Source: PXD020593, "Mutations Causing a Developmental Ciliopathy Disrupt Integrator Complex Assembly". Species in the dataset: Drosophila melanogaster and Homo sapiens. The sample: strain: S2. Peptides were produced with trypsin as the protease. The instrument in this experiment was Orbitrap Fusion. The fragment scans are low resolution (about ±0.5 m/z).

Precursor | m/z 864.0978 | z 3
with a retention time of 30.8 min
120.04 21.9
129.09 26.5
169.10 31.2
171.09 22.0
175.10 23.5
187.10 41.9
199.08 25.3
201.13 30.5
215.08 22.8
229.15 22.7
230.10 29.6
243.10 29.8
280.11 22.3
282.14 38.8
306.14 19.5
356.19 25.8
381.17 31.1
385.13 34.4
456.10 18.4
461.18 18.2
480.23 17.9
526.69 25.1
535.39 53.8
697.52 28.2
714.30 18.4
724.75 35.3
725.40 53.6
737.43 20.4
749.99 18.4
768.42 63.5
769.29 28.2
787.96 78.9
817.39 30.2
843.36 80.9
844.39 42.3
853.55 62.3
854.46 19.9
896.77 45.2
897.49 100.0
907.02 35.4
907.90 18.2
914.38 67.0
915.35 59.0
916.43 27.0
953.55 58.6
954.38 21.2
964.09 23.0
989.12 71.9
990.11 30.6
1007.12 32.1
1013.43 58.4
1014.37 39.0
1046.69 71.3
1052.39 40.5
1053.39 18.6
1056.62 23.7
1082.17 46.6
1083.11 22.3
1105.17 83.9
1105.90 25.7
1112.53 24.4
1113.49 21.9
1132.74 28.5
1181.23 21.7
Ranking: {"NDPTADALSGLSPWLHFGHISAQR": "99%"}
Modifications: none | Chemical formula: C115H172N34O35 | Monoisotopic mass: 2589.2724 Da | Precursor mass error: -0.3 ppm | Explained intensity: 35% | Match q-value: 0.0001 | Protein match: Deoxyribodipyrimidine photo-lyase (phr, Q24443) | Location: 427-450 | Stretches of unproven order: N1-D2, G10-S12, P13-L15, H16-I20, S21-Q23
Peak assignments:
120.04: imm F
175.10: y1
230.10: b2
356.19: y3-H2O or y6++
461.18: y4
526.69: y9++
724.75: y12++
768.42: y7 or y13++
787.96: y22+++
853.55: y15++
896.77: y16++
953.55: y17++
989.12: y18++
1046.69: y19++
1052.39: y9
1053.39: y9 iso1
1056.62: b20-H2O++
1082.17: y20++
1132.74: y21++
1181.23: y22++